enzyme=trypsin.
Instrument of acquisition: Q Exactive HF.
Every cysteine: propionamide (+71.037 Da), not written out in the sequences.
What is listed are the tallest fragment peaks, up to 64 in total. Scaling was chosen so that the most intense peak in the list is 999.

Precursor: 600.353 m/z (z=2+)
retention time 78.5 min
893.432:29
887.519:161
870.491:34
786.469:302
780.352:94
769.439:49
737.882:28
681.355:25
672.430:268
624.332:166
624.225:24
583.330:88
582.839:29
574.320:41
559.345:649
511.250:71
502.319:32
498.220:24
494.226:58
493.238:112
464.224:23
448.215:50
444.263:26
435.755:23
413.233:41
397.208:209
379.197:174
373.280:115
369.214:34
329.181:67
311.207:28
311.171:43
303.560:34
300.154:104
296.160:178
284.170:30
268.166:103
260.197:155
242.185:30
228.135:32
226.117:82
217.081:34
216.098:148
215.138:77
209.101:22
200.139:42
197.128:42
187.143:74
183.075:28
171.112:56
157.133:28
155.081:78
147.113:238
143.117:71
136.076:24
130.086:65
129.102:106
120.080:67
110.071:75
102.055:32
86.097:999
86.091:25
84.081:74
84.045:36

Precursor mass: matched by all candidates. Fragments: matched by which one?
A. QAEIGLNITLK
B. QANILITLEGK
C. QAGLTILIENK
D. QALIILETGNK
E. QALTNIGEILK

E. Matched b and y ion counts: 2 for A, 1 for B, 1 for C, 3 for D and 9 for E.

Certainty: 99%
Fragment ions: L/I immonium at 86.097 | y5 at 559.345 | y7 at 786.469 | y6 at 672.430 | y1 at 147.113 | b4-NH3 at 397.208 | b3-NH3 at 296.160 | b6-NH3 at 624.332 | y8 at 887.519 | y2 at 260.197 | TN internal at 216.098 | y3 at 373.280 | y1-H2O at 129.102 | IGE internal at 300.154 | LT internal at 215.138 | K-NH3 immonium at 84.081 | LT-CO internal at 187.143 | IG-CO internal at 143.117 | b5-NH3 at 511.250 | LTN internal at 329.181 | y1-NH3 at 130.086 | IG internal at 171.112 | y7-NH3 at 769.439 | LTN-H2O internal at 311.171 | LT-H2O internal at 197.128 | NI-CO internal at 200.139 | E-H2O immonium at 84.045 | y8-NH3 at 870.491 | NI internal at 228.135 | y4 at 502.319 | E immonium at 102.055 | y2-H2O at 242.185 | b2-NH3 at 183.075 | y8^2 at 444.263 | b7-NH3 at 681.355 | y8-NH3^2 at 435.755